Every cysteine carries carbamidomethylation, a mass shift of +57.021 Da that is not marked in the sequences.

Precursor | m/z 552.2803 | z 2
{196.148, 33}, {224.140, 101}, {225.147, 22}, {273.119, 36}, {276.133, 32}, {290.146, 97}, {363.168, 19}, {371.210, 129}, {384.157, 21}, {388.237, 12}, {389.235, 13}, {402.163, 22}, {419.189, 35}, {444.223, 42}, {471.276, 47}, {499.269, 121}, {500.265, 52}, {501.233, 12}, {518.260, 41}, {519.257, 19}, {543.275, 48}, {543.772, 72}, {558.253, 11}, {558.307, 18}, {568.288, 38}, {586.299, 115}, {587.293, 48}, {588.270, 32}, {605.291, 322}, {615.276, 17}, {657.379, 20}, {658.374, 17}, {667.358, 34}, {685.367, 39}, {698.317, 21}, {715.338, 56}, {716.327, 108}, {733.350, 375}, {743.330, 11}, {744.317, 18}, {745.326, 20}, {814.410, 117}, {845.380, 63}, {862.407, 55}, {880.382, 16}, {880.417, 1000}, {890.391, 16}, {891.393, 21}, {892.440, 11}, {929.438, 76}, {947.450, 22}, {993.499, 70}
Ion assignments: no ion series assigned
Proposed sequence: not identified

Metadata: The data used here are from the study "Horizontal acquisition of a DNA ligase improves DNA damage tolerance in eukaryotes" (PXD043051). The biological material was derived from Adineta vaga. Recorded for this sample: material: whole animal soluble protein extract. Enzyme: trypsin. The experiment used timsTOF Pro as its mass spectrometer.